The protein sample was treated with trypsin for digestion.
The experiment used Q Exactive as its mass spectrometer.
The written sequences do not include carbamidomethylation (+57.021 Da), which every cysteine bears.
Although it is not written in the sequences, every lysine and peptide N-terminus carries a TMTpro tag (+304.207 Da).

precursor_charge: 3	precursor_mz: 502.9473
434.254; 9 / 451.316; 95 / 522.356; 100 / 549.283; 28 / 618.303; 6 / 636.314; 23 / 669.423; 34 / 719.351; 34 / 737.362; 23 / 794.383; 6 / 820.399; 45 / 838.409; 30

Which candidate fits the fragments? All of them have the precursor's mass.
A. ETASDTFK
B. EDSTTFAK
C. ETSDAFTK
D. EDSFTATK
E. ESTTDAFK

Candidate B: EDSTTFAK. Matching the b and y ions to the spectrum gives 2 for A, 8 for B, 3 for C, 4 for D and 4 for E.

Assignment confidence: near certain
Assigned peaks: 434.254 [b1], 451.316 [y1], 522.356 [y2], 549.283 [b2], 618.303 [b3-H2O], 636.314 [b3], 669.423 [y3], 719.351 [b4-H2O], 737.362 [b4], 820.399 [b5-H2O], 838.409 [b5]